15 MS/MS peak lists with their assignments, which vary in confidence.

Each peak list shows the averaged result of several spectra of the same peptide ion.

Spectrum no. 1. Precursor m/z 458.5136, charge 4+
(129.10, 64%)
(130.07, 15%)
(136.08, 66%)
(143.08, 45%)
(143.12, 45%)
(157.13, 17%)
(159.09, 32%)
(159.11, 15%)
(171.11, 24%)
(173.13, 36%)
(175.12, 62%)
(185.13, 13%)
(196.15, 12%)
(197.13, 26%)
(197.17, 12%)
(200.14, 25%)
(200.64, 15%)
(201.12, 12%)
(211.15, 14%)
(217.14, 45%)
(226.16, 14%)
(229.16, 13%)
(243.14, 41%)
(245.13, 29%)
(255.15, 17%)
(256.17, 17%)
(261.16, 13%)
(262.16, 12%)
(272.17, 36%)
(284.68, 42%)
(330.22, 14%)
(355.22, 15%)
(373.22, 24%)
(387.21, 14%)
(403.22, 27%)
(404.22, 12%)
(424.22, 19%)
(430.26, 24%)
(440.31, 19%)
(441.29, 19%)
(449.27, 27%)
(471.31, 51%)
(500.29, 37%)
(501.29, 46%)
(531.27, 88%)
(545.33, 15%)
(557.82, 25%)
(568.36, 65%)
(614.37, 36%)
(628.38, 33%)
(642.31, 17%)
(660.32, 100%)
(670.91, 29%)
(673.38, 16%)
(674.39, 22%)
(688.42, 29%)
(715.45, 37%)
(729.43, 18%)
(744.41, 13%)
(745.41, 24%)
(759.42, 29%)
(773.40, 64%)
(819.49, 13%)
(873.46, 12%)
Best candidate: LEYSDVKITTLPPAKR
ID confidence: 90%
Cleavages seen: 4 of 15; Protein: Fumarate reductase flavoprotein subunit (frdA, P00363)
Labelled peaks:
  136.08 imm. Y
  568.36 y5+
  175.12 y1+
  471.31 y4+
  284.68 y5++
  243.14 b2+

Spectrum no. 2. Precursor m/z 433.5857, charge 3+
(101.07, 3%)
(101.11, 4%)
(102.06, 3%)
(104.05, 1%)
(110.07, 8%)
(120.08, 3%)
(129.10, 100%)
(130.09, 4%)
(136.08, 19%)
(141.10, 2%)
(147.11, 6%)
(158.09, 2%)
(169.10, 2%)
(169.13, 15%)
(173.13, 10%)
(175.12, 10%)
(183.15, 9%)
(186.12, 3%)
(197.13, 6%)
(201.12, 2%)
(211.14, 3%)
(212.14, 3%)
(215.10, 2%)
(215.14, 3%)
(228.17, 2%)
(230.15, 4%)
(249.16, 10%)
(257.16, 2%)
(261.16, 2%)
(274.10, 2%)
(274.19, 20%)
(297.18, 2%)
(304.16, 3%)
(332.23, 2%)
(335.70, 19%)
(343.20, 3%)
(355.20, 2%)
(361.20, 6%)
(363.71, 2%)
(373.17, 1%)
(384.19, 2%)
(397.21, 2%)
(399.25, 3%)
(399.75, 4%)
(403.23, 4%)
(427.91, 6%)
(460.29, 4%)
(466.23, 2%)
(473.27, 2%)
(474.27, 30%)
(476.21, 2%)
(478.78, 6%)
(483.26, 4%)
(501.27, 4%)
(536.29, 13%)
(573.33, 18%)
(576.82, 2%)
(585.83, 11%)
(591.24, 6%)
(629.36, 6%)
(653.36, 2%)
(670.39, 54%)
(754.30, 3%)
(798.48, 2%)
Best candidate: KVDGTKPVAEVR
ID confidence: 99%
Cleavages seen: 10 of 11; Protein: Adenylate kinase (adk, P69441)
Labelled peaks:
  670.39 y6+
  474.27 y4+
  274.19 y2+
  335.70 y6++
  573.33 y5+
  169.13 internal PV-CO
  536.29 y10++
  585.83 y11++
  175.12 y1+
  197.13 internal PV
  427.91 prec-NH3+++
  629.36 b6+
  478.78 y9++
  399.75 y7++
  501.27 b5+
  403.23 y3+
  230.15 internal TK
  101.11 a1+
  483.26 b5-H2O+
  102.06 imm. E
  212.14 internal TK-H2O
  343.20 b3+
  211.14 b2-NH3+
  473.27 a5+
  363.71 b7++
  798.48 y7+
  257.16 y2-NH3+
  355.20 b7-NH3++
  397.21 internal PVAE
  158.09 y1-NH3+
  228.17 b2+
  215.10 internal VD
  653.36 y6-NH3+
  274.10 internal DGT
  576.82 y11-H2O++
  373.17 internal VDGT

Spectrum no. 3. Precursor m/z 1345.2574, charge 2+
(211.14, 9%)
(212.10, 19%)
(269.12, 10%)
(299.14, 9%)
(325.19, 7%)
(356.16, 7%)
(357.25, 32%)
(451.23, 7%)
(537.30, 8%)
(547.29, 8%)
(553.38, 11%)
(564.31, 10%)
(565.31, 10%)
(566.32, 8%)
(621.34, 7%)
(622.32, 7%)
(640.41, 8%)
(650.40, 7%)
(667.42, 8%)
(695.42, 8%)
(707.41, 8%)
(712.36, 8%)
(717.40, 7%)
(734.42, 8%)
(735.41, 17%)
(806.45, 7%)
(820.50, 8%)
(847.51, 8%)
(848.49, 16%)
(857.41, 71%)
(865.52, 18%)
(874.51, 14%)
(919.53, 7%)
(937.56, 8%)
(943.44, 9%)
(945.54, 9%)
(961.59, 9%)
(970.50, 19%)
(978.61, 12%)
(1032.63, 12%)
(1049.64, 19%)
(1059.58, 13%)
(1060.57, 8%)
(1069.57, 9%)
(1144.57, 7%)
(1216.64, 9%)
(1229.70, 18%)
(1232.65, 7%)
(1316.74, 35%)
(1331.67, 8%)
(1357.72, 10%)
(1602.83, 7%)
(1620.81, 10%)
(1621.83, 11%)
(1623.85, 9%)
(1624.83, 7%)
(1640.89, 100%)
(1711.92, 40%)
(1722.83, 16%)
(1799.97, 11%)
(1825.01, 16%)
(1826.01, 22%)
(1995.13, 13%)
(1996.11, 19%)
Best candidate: LLGPNSLGLLAPWQGLNASFSPVPIK
ID confidence: 90%
Cleavages seen: 11 of 25; Protein: Peptidyl-lysine N-acetyltransferase PatZ (patZ, P76594)
Labelled peaks:
  1640.89 y15+
  1711.92 y16+
  357.25 y3+
  1826.01 y17+ isotope
  1996.11 y19+ isotope
  1049.64 b11+
  212.10 internal PN
  1229.70 y12+
  865.52 b9+
  735.41 b8-NH3+
  848.49 b9-NH3+
  1825.01 y17+
  874.51 y8+
  1995.13 y19+
  1059.58 y10+
  1032.63 b11-NH3+
  978.61 b10+
  553.38 y5+
  564.31 b6-H2O+
  269.12 internal GPN
  565.31 b6-NH3+
  211.14 internal PI
  1623.85 y15-NH3+
  945.54 y9+
  961.59 b10-NH3+
  299.14 internal PNS
  847.51 b9-H2O+
  695.42 b7+
  640.41 y6+
  1060.57 y10+ isotope
  734.42 b8-H2O+
  667.42 a7+
  356.16 internal GPNS
  1624.83 y15-NH3+ isotope

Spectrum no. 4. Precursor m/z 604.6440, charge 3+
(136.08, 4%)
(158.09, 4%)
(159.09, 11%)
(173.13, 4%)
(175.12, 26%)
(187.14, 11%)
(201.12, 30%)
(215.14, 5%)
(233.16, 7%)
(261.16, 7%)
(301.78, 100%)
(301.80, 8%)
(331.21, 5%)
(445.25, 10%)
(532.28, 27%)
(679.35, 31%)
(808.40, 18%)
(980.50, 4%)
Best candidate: LFTVESVDLEFSNGVR
ID confidence: 90%
Cleavages seen: 7 of 15; Protein: ADP compounds hydrolase NudE (nudE, P45799)
Labelled peaks:
  679.35 y6+
  201.12 internal TV
  532.28 y5+
  175.12 y1+
  808.40 y7+
  445.25 y4+
  233.16 a2+
  261.16 b2+
  331.21 y3+
  158.09 y1-NH3+
  173.13 internal TV-CO

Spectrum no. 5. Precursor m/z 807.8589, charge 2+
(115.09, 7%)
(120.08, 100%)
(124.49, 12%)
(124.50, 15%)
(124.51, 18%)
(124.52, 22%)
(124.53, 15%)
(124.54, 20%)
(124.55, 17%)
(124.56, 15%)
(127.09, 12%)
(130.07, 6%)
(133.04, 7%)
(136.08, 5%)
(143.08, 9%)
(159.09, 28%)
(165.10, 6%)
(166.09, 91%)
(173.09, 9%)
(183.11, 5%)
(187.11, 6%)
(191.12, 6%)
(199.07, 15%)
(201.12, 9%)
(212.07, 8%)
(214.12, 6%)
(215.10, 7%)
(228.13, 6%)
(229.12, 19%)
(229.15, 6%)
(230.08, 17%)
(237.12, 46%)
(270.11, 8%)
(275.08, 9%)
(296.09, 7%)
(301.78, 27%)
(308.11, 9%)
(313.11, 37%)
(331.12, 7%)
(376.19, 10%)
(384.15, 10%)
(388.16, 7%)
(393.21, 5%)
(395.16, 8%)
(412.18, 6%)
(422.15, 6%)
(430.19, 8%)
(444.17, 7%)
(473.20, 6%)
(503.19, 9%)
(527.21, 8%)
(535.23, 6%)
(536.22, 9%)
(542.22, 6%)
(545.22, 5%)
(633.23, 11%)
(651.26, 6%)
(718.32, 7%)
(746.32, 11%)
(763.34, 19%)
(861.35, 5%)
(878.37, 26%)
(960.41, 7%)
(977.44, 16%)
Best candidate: LDFC[Carbamidomethyl]NLDVNDTAAF
ID confidence: 99%
Cleavages seen: 8 of 13; Protein: Glucose-6-phosphate 1-dehydrogenase (zwf, P0AC53)
Labelled peaks:
  120.08 imm. F
  166.09 y1+
  237.12 y2+
  313.11 internal NDT-H2O
  878.37 b7+
  763.34 b6+
  229.12 b2+
  230.08 internal ND
  977.44 b8+
  746.32 b6-NH3+
  633.23 b5-NH3+
  376.19 b3+
  308.11 internal FC[Carbamidomethyl]
  536.22 b4+
  503.19 internal C[Carbamidomethyl]NLD
  173.09 internal TA
  201.12 a2+
  275.08 internal C[Carbamidomethyl]N
  143.08 internal AA
  430.19 internal VNDT
  388.16 internal C[Carbamidomethyl]NL
  960.41 b8-NH3+
  444.17 internal DVND
  331.12 internal NDT
  115.09 internal AA-CO
  133.04 imm. C(cam)
  215.10 internal DV
  214.12 internal VN
  228.13 internal NL
  422.15 internal FC[Carbamidomethyl]N
  187.11 internal DV-CO
  535.23 internal FC[Carbamidomethyl]NL
  861.35 b7-NH3+

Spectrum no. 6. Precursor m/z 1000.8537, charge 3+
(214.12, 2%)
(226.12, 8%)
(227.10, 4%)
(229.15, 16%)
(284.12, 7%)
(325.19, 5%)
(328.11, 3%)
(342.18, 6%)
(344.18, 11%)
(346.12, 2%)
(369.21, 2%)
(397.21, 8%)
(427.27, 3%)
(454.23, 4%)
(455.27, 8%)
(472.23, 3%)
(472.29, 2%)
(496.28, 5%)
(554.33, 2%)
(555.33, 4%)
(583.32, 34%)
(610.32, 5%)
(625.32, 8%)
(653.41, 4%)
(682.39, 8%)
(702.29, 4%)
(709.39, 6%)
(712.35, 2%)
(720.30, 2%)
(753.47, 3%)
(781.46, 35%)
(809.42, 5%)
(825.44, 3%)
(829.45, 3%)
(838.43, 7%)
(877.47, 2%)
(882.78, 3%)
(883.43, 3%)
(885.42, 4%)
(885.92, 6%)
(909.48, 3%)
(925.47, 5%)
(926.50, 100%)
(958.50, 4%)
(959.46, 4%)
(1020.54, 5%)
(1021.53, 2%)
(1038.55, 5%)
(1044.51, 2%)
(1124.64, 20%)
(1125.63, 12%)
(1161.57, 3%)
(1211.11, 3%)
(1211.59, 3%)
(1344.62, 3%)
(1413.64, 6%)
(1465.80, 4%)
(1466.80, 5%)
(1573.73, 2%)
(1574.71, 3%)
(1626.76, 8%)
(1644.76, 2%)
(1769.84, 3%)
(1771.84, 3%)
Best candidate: KVKPQVYAGLFPVSSDDYEAFRDALGK
ID confidence: 60%
Labelled peaks:
  885.92 y16++ isotope
  885.42 y16++
  1574.71 y14+ isotope
  1769.84 y16+
  1573.73 y14+
  877.47 y8+

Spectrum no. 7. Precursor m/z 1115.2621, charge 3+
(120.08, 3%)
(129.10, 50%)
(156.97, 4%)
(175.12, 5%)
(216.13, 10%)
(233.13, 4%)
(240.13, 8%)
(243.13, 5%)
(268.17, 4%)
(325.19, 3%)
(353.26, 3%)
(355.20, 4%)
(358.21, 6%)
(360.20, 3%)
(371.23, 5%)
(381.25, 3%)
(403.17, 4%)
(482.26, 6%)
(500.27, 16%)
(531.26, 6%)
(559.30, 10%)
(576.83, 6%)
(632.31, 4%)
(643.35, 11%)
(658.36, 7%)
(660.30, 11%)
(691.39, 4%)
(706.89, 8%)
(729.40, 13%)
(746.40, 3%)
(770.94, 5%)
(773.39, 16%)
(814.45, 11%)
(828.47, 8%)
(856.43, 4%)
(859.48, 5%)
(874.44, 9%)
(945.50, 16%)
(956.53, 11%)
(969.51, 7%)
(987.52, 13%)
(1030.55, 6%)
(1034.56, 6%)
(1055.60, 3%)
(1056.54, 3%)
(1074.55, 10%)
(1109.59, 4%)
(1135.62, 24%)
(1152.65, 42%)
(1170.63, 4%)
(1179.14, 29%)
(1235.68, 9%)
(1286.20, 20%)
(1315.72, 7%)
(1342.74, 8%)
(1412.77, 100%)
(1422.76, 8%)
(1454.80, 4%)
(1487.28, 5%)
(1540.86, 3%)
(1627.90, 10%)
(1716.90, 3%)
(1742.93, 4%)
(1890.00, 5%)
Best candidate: LEKEC[Carbamidomethyl]ITISPLGIFDSKPYPVQVAVAQANR
ID confidence: 99%
Cleavages seen: 24 of 29
Labelled peaks:
  1412.77 y13+
  1152.65 y11+
  1179.14 y22++
  1135.62 y21++
  1286.20 y24++
  945.50 y17++
  500.27 b4+
  773.39 b6+
  987.52 b8+
  729.40 y7+
  814.45 y15++
  956.53 y9+
  660.30 b5+
  643.35 internal PLGIFD
  559.30 y5+
  1074.55 b9+
  216.13 internal SK
  1627.90 y15+
  1235.68 y23++
  874.44 b7+
  828.47 y8+
  1422.76 y26++
  706.89 y13++
  1342.74 y25++
  658.36 y6+
  1315.72 y12+
  969.51 b8-H2O+
  576.83 y11++
  482.26 b4-H2O+
  531.26 internal KEC[Carbamidomethyl]I
  1030.55 y19++
  1034.56 y28+++
  371.23 b3+
  175.12 y1+
  1487.28 y27++
  770.94 y14++
  243.13 b2+
  1890.00 y17+
  856.43 b7-H2O+
  632.31 a5+
  355.20 internal SPLG
  1454.80 b13+
  1742.93 y16+
  1109.59 prec-NH3+++
  1170.63 y22-NH3++
  268.17 internal PLG
  403.17 internal EC[Carbamidomethyl]I
  1540.86 y14+
  1055.60 y10+
  1716.90 b15+
  381.25 internal PLGI
  1056.54 b9-H2O+
  120.08 imm. F
  360.20 y3+
  325.19 internal PVQ

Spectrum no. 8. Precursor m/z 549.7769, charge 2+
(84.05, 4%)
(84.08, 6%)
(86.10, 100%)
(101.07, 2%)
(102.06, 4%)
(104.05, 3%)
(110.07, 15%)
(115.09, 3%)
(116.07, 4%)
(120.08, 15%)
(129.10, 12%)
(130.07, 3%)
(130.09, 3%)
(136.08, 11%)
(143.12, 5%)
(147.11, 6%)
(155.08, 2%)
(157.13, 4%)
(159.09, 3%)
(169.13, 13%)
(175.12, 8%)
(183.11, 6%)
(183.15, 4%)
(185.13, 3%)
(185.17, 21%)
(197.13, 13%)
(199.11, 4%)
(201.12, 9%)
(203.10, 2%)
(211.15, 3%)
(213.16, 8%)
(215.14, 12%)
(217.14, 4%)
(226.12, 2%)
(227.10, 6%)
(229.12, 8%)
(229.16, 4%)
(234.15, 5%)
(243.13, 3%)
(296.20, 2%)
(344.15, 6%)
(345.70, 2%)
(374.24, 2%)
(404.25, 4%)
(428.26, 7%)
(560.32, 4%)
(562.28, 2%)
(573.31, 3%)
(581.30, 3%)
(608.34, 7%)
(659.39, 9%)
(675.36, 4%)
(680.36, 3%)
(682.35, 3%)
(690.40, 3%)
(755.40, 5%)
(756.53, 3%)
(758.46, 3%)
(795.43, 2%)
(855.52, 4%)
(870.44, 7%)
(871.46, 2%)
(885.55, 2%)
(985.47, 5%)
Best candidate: LDDFGFGLSK
ID confidence: 99%
Cleavages seen: 7 of 9; Protein: Dual-specificity RNA methyltransferase RlmN (rlmN, P36979)
Labelled peaks:
  86.10 imm. L/I
  120.08 imm. F
  129.10 y1-H2O+
  201.12 a2+
  229.12 b2+
  608.34 y6+
  870.44 y8+
  84.08 imm. K-NH3
  147.11 y1+
  344.15 b3+
  234.15 y2+
  985.47 y9+
  755.40 y7+
  404.25 y4+
  130.09 y1-NH3+
  871.46 y8+ isotope

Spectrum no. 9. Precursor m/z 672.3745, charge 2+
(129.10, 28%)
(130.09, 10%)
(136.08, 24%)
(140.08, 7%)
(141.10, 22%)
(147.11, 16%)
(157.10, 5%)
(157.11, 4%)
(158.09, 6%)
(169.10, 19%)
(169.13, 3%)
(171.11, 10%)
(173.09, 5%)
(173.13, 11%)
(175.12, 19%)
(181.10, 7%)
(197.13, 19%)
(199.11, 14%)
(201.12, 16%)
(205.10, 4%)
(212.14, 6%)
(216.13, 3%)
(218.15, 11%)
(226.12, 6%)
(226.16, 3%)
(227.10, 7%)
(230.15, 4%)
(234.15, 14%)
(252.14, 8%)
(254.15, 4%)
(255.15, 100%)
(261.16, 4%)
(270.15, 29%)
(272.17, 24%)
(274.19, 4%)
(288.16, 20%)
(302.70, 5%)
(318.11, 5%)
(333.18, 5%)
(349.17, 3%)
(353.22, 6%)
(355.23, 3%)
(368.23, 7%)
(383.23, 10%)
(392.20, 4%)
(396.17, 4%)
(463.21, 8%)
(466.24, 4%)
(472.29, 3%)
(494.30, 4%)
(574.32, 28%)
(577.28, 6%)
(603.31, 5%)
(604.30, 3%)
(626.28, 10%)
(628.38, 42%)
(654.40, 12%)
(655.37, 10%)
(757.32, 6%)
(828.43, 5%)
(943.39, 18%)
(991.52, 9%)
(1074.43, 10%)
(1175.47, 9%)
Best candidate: KPEITN[Deamidated]TIIDAK
ID confidence: 90%
Cleavages seen: 4 of 11
Labelled peaks:
  129.10 y1-H2O+
  201.12 y2-NH3+
  147.11 y1+
  218.15 y2+
  130.09 y1-NH3+
  333.18 y3+
  226.16 b2+

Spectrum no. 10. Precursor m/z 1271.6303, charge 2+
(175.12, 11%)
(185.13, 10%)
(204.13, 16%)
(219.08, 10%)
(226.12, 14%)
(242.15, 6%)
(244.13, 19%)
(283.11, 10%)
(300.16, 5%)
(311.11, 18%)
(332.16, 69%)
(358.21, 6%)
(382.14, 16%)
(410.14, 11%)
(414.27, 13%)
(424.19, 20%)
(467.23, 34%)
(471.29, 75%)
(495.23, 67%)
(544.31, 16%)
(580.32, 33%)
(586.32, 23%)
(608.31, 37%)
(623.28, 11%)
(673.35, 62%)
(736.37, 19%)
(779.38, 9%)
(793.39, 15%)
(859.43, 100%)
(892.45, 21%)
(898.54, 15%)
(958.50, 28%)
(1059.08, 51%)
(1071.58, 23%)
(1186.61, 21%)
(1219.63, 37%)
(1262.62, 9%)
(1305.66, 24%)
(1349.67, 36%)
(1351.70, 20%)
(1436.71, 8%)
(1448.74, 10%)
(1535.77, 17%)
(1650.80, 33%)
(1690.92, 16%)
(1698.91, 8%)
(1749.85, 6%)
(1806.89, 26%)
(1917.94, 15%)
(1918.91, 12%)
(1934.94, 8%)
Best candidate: LAM[Oxidation]YIQGVDSVYDLVWSDGPLGK
ID confidence: 99%
Cleavages seen: 19 of 22; Protein: Glycine--tRNA ligase alpha subunit (glyQ, P00960)
Labelled peaks:
  859.43 y8+
  471.29 y5+
  332.16 b3+
  495.23 b4+
  673.35 y7+
  608.31 b5+
  1349.67 y12+
  467.23 a4+
  1650.80 y15+
  580.32 a5+
  958.50 y9+
  1806.89 y17+
  1071.58 y10+
  586.32 y6+
  892.45 b8+
  1186.61 y11+
  424.19 internal M[Oxidation]YI
  736.37 b6+
  311.11 internal M[Oxidation]Y
  1535.77 y14+
  204.13 y2+
  544.31 b5-CH4SO+
  382.14 internal AM[Oxidation]Y
  1917.94 y18-NH3+
  793.39 b7+
  414.27 y4+
  1918.91 y18-NH3+ isotope
  1448.74 y13+
  185.13 b2+
  219.08 internal AM[Oxidation]
  283.11 internal M[Oxidation]Y-CO
  1262.62 prec-H2O++
  1934.94 y18+
  242.15 internal IQ
  1749.85 y16+

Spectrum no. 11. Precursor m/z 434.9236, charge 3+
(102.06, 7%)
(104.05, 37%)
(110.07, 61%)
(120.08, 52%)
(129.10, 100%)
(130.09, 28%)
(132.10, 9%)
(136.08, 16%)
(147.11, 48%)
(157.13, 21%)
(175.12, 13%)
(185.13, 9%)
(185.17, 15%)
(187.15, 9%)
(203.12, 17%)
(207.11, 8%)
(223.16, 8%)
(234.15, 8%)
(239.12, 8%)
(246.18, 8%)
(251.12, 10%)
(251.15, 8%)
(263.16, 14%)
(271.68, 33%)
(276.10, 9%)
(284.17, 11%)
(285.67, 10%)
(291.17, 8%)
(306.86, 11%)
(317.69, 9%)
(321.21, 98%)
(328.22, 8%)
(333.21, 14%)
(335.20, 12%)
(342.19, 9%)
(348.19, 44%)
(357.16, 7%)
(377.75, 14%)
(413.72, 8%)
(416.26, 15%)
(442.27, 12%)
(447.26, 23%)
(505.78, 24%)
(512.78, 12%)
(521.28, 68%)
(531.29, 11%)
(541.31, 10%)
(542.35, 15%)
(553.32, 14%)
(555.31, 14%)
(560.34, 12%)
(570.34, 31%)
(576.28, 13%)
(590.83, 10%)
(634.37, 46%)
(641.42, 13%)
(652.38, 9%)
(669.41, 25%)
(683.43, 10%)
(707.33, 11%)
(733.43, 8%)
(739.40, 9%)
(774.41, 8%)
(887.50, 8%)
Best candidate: KRDGLVLGMSVK
ID confidence: 99%
Cleavages seen: 6 of 11; Protein: Ribose import ATP-binding protein RbsA (rbsA, P04983)
Labelled peaks:
  129.10 y1-H2O+
  521.28 y5+
  147.11 y1+
  634.37 y6+
  104.05 imm. M
  570.34 b5+
  130.09 y1-NH3+
  669.41 b6+
  542.35 a5+
  333.21 y3+
  553.32 b5-NH3+
  641.42 a6+
  335.20 b6++
  285.67 b5++
  652.38 b6-NH3+
  317.69 y6++
  276.10 internal GMS
  246.18 y2+
  733.43 y7+

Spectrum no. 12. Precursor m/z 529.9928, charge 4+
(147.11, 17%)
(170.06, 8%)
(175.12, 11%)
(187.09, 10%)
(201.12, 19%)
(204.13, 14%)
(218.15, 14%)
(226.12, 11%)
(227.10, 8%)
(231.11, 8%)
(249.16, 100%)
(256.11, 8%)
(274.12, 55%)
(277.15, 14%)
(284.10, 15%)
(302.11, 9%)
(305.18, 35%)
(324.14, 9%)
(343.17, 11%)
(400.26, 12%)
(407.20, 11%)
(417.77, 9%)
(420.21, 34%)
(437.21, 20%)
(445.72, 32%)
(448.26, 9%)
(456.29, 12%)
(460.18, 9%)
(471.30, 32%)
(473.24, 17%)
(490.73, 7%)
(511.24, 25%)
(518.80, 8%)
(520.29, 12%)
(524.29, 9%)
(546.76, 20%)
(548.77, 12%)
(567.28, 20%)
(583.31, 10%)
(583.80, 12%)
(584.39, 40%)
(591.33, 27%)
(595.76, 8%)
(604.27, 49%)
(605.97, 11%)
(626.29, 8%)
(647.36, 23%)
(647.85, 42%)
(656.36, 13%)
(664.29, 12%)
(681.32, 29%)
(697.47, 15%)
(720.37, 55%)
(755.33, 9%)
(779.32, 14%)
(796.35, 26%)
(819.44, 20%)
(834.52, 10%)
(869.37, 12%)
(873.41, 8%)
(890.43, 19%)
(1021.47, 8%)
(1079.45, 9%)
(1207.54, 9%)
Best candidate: KYRPETDMADLDN[Deamidated]FDSAK
ID confidence: 99%
Cleavages seen: 10 of 17; Protein: Lysine--tRNA ligase (lysS, P0A8N3)
Labelled peaks:
  604.27 b10++
  305.18 y3+
  420.21 y4+
  445.72 b7++
  511.24 b8++
  567.28 y5+
  546.76 b9++
  437.21 b7-NH3++
  890.43 b7+
  201.12 y2-NH3+
  147.11 y1+
  779.32 y7-H2O+
  218.15 y2+
  664.29 y6-H2O+
  448.26 b3+
  1079.45 y10-NH3+
  1207.54 b10+
  1021.47 b8+
  595.76 b10-NH3++
  873.41 b7-NH3+

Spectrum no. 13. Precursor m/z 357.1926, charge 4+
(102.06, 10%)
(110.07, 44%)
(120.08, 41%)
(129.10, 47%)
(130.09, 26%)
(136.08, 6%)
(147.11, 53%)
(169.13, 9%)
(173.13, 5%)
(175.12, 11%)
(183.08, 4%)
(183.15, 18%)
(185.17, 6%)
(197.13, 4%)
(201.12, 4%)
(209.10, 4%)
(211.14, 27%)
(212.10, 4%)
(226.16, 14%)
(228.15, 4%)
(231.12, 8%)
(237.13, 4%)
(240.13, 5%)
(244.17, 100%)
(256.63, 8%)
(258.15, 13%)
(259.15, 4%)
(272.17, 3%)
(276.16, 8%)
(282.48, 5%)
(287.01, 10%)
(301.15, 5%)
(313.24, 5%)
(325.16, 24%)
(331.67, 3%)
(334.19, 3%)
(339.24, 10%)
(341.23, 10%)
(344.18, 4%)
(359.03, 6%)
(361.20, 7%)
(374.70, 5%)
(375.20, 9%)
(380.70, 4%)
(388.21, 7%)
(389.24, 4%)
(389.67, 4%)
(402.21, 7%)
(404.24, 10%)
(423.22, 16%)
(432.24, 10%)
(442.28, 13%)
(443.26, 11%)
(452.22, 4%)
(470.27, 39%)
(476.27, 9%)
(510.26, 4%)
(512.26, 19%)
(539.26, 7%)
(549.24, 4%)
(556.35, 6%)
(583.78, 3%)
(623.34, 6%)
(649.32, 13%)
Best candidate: LKHTDAHFSIEK
ID confidence: 99%
Cleavages seen: 6 of 11
Labelled peaks:
  147.11 y1+
  129.10 y1-H2O+
  110.07 imm. H
  120.08 imm. F
  130.09 y1-NH3+
  258.15 y2-H2O+
  102.06 imm. E
  476.27 y4+
  276.16 y2+
  402.21 b7++
  623.34 y5+
  259.15 y2-H2O+ isotope
  389.24 y3+
  380.70 y6++
  510.26 b9-H2O++
  583.78 y10-H2O++

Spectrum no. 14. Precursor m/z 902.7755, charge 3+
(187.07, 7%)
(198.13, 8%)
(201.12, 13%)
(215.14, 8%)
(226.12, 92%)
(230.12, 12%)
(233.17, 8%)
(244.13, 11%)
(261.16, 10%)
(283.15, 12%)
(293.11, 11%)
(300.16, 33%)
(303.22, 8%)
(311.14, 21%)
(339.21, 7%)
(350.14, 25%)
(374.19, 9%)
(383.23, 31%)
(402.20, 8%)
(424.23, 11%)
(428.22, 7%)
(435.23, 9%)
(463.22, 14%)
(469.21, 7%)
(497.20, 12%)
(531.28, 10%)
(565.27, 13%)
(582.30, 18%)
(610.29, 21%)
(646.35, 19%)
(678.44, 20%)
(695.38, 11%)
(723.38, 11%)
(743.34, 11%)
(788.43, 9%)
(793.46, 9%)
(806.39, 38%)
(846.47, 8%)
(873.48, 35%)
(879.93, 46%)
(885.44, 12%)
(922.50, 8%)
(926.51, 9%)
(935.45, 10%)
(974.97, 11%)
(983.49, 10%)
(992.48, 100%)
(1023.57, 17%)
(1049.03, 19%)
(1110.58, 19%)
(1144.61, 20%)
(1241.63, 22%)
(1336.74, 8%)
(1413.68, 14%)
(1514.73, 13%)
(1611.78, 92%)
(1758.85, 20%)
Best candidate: LGEYFLPQFPTGDMSTEDYLVKR
ID confidence: 99%
Cleavages seen: 13 of 22; Protein: DNA polymerase III subunit alpha (dnaE, P10443)
Labelled peaks:
  992.48 y17++
  1611.78 y14+
  226.12 internal PQ
  879.93 y15++
  806.39 y14++
  300.16 b3+
  350.14 internal GEY
  1241.63 y10+
  610.29 b5+
  311.14 internal YF
  1758.85 y15+
  1049.03 y18++
  1110.58 y9+
  582.30 a5+
  463.22 b4+
  1413.68 y12+
  1514.73 y13+
  283.15 internal YF-CO
  497.20 internal GEYF
  695.38 a6+
  424.23 internal YFL
  293.11 internal EY
  723.38 b6+
  261.16 internal FL
  935.45 y16-NH3++
  435.23 a4+
  793.46 y6+
  198.13 internal PQ-CO
  303.22 y2+
  233.17 internal FL-CO
  922.50 y7+
  187.07 internal GE
  339.21 internal LPQ

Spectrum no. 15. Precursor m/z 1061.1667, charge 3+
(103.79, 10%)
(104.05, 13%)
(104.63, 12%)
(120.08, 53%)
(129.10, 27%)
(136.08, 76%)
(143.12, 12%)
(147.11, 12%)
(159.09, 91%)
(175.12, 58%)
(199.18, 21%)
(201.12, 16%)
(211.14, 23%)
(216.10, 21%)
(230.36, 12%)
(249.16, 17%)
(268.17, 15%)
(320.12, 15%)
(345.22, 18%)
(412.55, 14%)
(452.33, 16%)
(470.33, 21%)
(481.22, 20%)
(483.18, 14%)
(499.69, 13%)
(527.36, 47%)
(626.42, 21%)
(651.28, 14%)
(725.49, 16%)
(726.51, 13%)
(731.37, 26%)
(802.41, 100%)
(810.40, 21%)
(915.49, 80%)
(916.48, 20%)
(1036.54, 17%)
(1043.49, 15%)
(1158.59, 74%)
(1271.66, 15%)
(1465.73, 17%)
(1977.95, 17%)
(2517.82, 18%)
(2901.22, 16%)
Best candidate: LLDGFYTLSDQTMYDM[Oxidation]LGWLAQEEGIR
ID confidence: 55%
Other candidates: LLDGFYTLSDQTM[Oxidation]YDMLGWLAQEEGIR 35%
Protein: D-serine dehydratase (dsdA, P00926)
Labelled peaks (top candidate):
  802.41 y7+
  159.09 imm. W
  915.49 y8+
  136.08 imm. Y
  1158.59 y10+
  175.12 y1+
  120.08 imm. F
  731.37 y6+
  199.18 a2+
  810.40 b7+
  345.22 y3+
  201.12 internal LS
  1271.66 y11+
  320.12 internal DGF
  483.18 internal DGFY
  104.05 imm. M

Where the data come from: Biological source: Escherichia coli. The technique used to fragment the peptides was HCD.